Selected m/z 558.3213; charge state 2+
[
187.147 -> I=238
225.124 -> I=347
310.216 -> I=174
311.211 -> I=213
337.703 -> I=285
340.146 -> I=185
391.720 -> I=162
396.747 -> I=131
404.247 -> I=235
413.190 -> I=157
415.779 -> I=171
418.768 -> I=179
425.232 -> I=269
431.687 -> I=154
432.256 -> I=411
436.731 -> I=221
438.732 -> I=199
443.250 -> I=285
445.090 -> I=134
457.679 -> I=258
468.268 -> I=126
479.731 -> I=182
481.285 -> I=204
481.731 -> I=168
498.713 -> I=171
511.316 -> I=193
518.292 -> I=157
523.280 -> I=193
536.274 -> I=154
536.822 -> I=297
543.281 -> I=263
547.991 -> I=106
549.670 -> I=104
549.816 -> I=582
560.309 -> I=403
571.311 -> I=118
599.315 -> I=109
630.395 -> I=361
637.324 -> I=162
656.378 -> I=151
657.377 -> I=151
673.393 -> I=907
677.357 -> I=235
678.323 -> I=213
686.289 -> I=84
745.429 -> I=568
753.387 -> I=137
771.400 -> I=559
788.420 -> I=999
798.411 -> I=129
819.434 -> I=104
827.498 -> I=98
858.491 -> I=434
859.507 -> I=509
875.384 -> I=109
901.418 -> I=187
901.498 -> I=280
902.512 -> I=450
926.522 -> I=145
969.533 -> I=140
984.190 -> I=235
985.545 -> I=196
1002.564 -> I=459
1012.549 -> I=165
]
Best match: LTLDLQNK(+43.01)K
Confidence: moderate, 80%
Competing matches: LTLDLQNKK(+43.01) - very weak, 10%
Too few site-determining ions to place the modification firmly.
Precursor neutral mass: 1114.628 Da
Peak annotations, taking the likeliest candidate:
y6	788.42
y5	673.39
precursor-NH3 2+	549.82
y6-NH3	771.40
y8	1002.56
y3	432.26
y4	560.31
b4	443.25
y7	901.50
b4-H2O	425.23
y4-NH3	543.28
a2	187.15
y8-NH3	985.55
b3-H2O	310.22
y5-NH3	656.38
b8	969.53

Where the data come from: For digestion, trypsin was used. Spectra were acquired on maXis.